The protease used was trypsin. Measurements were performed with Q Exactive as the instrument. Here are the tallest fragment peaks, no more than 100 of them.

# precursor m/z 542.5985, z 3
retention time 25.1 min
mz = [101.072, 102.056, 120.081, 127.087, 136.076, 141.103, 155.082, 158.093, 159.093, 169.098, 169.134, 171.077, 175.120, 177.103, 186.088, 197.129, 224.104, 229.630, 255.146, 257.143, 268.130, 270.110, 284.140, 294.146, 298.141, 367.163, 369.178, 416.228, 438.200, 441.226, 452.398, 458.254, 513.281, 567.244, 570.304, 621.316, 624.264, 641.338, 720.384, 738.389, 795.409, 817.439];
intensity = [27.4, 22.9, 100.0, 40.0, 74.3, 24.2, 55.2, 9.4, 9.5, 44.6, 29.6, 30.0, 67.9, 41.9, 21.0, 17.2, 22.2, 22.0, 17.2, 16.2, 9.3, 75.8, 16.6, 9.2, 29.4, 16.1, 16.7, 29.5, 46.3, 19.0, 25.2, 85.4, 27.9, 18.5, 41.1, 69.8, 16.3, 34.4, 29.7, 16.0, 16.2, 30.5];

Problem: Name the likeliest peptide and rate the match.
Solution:
1) PGDPAEANGPVYPWR | 0.99

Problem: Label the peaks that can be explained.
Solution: 175.120 (y(1)); 458.254 (y(3)); 229.630 (y(3)^2+); 621.316 (y(4)); 720.384 (y(5)); 817.439 (y(6)); 155.082 (b(2)); 270.110 (b(3)); 367.163 (b(4)); 438.200 (b(5)); 567.244 (b(6)); 158.093 (y(1)-17); 441.226 (y(3)-17); 127.087 (a(2)); 141.103 (internal PA-28); 169.098 (internal PA); 169.134 (internal PV-28); 186.088 (internal AN); 197.129 (internal PV); 284.140 (internal PW); 298.141 (internal PAE); 369.178 (internal PAEA); 102.056 (immonium E); 136.076 (immonium Y); 159.093 (immonium W)

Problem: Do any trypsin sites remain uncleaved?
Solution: No, none.

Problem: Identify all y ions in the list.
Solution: y1, y3, y4, y5 and y6.

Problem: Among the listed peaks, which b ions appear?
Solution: b2, b3, b4, b5 and b6.